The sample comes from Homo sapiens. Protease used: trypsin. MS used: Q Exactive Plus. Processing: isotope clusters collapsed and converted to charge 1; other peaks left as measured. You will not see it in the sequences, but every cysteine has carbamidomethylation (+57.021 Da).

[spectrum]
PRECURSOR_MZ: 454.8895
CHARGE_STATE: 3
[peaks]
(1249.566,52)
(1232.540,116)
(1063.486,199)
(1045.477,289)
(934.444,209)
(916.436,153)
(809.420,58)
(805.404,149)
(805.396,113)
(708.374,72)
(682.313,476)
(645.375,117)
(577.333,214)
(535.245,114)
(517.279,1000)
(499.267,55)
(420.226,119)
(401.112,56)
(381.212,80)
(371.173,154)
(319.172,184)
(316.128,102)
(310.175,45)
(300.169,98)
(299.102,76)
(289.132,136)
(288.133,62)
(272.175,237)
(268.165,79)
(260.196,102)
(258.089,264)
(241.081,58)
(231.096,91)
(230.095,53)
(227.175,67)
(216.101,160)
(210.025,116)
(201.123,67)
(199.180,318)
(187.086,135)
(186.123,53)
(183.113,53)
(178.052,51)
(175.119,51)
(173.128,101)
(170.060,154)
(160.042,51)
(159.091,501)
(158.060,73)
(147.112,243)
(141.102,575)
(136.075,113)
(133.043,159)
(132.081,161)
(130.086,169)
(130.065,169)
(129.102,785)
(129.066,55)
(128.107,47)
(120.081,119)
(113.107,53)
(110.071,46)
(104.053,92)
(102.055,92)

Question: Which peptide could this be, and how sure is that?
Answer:
- LWEECKPCLK - 0.99

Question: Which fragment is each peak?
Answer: E immonium at 102.055 | y_1-H2O at 129.102 | y_1-NH3 at 130.086 | C(cam) immonium at 133.043 | y_1 at 147.112 | W immonium at 159.091 | y_2 at 260.196 | a_2 at 272.175 | b_2 at 300.169 | PCL internal at 371.173 | y_3 at 420.226 | y_4-H2O at 499.267 | y_4 at 517.279 | y_5 at 645.375 | y_6 at 805.404 | y_7-H2O at 916.436 | y_7 at 934.444 | y_8-H2O at 1045.477 | y_8 at 1063.486 | y_9-NH3 at 1232.540 | y_9 at 1249.566